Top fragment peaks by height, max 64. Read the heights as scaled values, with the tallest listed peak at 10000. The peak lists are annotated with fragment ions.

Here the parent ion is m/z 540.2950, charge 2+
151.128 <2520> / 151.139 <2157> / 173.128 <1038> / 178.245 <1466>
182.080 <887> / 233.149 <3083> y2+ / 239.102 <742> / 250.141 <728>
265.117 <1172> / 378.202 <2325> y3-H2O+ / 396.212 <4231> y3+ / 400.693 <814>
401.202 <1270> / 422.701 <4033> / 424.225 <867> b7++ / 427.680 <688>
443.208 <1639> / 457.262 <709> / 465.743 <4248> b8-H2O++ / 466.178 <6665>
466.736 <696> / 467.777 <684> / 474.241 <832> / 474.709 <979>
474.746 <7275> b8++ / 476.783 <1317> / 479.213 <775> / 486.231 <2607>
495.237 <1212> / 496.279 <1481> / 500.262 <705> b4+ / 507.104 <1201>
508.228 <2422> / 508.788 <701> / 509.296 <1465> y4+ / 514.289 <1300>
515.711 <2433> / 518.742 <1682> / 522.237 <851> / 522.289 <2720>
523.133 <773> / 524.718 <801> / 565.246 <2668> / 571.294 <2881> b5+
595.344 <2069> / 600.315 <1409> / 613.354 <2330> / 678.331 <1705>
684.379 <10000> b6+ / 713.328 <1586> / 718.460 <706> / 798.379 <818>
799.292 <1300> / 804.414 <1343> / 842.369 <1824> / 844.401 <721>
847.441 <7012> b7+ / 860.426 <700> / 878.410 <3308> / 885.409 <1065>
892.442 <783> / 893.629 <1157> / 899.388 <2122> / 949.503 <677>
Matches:
1. NRQTALYTL (0.99)
Matched intensity: 35%
Cleavages seen: 5 of 8
From protein: HEAT repeat-containing protein 1 (HEATR1, Q9H583)
Neutral mass: 1078.575 Da
Order not fixed by the main ion series: N1-T4

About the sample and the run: Sample organism: Homo sapiens. Experimental condition: material: CD34-enriched hematopoietic progenitor cells from mobilized blood; clinical group: benign (no hematological malignancy); extract: HLA class I peptides (W6/32 immunoaffinity); method: nano-LC-MS/MS, Orbitrap Fusion Lumos, CID, positive. Digestion protocol: none (no protease). Fragmentation mode: CID.